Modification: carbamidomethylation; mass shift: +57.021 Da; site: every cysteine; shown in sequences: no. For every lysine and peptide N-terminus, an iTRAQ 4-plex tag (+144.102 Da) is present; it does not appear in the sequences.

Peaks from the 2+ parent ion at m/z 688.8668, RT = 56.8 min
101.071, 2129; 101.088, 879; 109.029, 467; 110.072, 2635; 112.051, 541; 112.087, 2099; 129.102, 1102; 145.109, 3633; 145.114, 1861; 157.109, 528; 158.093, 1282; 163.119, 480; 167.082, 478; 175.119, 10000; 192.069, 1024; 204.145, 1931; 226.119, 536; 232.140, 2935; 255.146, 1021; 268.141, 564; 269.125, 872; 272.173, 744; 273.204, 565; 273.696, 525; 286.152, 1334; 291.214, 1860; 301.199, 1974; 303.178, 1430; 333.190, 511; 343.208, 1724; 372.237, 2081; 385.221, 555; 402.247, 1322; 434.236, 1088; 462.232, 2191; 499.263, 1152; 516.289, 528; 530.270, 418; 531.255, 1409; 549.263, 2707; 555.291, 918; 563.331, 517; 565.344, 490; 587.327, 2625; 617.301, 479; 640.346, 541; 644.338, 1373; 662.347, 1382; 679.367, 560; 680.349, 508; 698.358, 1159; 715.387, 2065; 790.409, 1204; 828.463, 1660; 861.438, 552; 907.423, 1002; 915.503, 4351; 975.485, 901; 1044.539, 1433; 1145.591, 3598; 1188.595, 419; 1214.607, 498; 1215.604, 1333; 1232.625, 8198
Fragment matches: 175.119 -> y1, 303.178 -> y2, 402.247 -> y3, 516.289 -> y4, 587.327 -> y5, 715.387 -> y6, 828.463 -> y7, 915.503 -> y8, 1044.539 -> y9, 1145.591 -> y10, 232.140 -> b1, 333.190 -> b2, 462.232 -> b3, 549.263 -> b4, 662.347 -> b5, 790.409 -> b6, 861.438 -> b7, 975.485 -> b8, 157.109 -> y1-H2O, 158.093 -> y1-NH3, 286.152 -> y2-NH3, 385.221 -> y3-NH3, 499.263 -> y4-NH3, 698.358 -> y6-NH3, 531.255 -> b4-H2O, 644.338 -> b5-H2O, 204.145 -> a1, 434.236 -> a3, 680.349 -> p-NH3++, 101.071 -> imm. Q, 112.087 -> imm. R-NH3, 145.109 -> intact tag
Candidates, best first:
1. STESLQANVQR, firm
Modifications: only the fixed ones
Elemental formula: C53[13C]3H97N18[15N]O21
Error: +0.9 ppm
Bonds covered: 10 of 10
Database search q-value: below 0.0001
Organism: Mus musculus
Precursor neutral mass: 1375.719 Da

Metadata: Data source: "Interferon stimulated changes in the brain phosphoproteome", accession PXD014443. Taxon: Mus musculus. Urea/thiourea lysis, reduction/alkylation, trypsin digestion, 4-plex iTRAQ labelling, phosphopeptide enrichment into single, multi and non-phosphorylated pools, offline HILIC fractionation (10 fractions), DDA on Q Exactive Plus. The sample: material: primary astrocytes; extract: singly phosphorylated peptides; fraction: 2. The digestion used trypsin.